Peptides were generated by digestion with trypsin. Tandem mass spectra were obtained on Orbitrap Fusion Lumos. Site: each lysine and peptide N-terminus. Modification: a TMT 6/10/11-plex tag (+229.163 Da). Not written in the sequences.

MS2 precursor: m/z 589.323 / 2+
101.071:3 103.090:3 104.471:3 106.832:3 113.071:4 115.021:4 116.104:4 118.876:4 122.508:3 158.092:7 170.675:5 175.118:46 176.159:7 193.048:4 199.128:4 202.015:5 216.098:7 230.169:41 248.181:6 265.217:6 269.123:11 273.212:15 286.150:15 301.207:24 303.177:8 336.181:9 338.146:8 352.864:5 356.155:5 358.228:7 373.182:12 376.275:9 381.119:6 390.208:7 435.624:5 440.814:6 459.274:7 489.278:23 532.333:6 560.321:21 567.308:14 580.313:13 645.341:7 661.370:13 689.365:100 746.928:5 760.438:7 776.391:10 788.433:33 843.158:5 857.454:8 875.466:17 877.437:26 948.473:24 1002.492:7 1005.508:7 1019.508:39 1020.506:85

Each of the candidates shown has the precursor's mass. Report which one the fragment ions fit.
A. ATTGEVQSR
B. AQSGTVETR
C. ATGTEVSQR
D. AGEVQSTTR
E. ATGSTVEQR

C, peptide ATGTEVSQR. How many b and y ions match? 9 for A, 3 for B, 12 for C, 4 for D and 7 for E.

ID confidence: very high, 99%
Ion assignments:
101.071,immonium Q
158.092,y1-NH3
175.118,y1
216.098,int. SQ
230.169,cleaved tag
273.212,a1
286.150,y2-NH3
301.207,b1
303.177,y2
373.182,y3-NH3
390.208,y3
459.274,b3
489.278,y4
560.321,b4
580.313,parent-H2O^2
661.370,a5
689.365,b5
760.438,a6
776.391,y7
788.433,b6
857.454,b7-H2O
875.466,b7
877.437,y8